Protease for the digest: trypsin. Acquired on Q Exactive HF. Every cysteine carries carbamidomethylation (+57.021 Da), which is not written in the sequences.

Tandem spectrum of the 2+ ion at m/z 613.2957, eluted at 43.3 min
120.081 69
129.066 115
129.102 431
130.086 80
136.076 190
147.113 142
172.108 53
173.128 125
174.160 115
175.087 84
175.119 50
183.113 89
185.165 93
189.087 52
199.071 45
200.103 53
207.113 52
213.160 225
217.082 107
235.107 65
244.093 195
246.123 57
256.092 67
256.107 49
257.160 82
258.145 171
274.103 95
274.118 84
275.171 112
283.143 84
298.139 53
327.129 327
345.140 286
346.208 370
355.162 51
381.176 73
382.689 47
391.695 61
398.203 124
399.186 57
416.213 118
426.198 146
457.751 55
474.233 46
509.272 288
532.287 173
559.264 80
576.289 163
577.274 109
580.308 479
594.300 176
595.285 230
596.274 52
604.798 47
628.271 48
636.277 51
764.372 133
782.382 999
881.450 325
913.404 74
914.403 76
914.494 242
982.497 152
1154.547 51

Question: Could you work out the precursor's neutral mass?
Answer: Result 1224.577 Da; calc: (m/z − 1.00728) × 2.

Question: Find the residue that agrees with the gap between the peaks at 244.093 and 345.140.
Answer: A difference of 101.047 is observed; it matches threonine (T), residue mass 101.048.

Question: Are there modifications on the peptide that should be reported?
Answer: No modification to report.

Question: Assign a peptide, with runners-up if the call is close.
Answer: AGDTVWAYSQK
How sure: 0.99

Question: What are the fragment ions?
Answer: 782.382 [y6], 129.102 [y1-H2O], 327.129 [b4-H2O], 881.450 [y7], 345.140 [b4], 244.093 [b3], 136.076 [imm(Y)], 258.145 [y2-NH3], 982.497 [y8], 426.198 [b5-H2O], 147.113 [y1], 764.372 [y6-H2O], 129.066 [b2], 275.171 [y2], 274.103 [int(GDT)], 257.160 [y2-H2O], 130.086 [y1-NH3], 256.092 [int(GDT-H2O)], 391.695 [y6^2], 1154.547 [y10], 382.689 [y6-H2O^2]

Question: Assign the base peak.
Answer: The ion at m/z 782.382 is y6, corresponding to the last 6 residues (WAYSQK), charge 1+.